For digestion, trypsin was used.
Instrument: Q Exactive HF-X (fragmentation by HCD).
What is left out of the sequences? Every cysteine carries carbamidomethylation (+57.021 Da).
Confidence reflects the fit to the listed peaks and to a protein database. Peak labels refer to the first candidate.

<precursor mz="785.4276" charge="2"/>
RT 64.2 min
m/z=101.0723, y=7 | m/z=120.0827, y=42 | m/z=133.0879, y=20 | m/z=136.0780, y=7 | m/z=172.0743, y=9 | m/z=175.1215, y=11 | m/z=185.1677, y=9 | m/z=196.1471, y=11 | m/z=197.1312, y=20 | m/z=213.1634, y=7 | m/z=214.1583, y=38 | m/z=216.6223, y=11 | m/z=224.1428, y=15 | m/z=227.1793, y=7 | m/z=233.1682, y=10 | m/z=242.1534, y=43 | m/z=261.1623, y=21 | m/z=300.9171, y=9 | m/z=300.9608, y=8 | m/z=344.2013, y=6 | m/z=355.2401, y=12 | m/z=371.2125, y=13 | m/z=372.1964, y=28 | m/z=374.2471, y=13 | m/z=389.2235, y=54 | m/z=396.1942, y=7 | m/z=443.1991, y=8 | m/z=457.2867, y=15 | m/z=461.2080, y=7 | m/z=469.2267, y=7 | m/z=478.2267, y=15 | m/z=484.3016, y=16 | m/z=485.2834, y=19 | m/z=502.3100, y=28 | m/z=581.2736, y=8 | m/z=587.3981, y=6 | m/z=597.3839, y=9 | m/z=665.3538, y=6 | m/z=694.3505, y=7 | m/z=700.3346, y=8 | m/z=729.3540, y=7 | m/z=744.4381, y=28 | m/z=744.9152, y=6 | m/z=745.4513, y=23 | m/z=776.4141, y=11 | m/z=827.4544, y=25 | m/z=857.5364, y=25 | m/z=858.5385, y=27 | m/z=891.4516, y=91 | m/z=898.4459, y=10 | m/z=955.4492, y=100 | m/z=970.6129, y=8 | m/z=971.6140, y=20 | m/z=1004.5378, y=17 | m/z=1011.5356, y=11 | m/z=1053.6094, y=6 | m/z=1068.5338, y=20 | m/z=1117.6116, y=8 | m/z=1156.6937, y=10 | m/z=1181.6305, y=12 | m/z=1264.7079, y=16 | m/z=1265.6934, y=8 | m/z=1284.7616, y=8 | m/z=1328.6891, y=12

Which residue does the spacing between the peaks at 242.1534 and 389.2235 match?
It works out to 147.0701, which fits phenylalanine (F) (residue mass 147.0684).

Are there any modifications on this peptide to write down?
Yes. On the peptide: oxidation on M9 and oxidation on M11.

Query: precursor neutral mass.
Taking the proton mass 1.00728 off the m/z and then multiplying by 2 gives 1568.841 Da.

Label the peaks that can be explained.
a1 at 101.0723, immonium F at 120.0827, y1 at 175.1215, a2 at 214.1583, b2-H2O at 224.1428, internal-LL at 227.1793, internal-LF-CO at 233.1682, b2 at 242.1534, internal-LF at 261.1623, b3-H2O at 371.2125, b3-NH3 at 372.1964, internal-LFL at 374.2471, b3 at 389.2235, y3 at 469.2267, y7++ at 478.2267, b4-H2O at 484.3016, b4-NH3 at 485.2834, b4 at 502.3100, b5-H2O at 597.3839, y5-CH4SO at 665.3538, y5 at 729.3540, p-H2O++ at 776.4141, y7-CH4SO at 891.4516, y7 at 955.4492, y8-CH4SO at 1004.5378, y8 at 1068.5338, y9 at 1181.6305, y10 at 1328.6891

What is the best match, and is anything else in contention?
QLFLLPELM[+15.9949]FM[+15.9949]R
Estimated confidence: high, 99%
Other possibilities: n/a

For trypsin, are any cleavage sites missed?
Zero missed sites.

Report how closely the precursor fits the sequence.
Expected m/z 785.4120; deviation +19.8 ppm.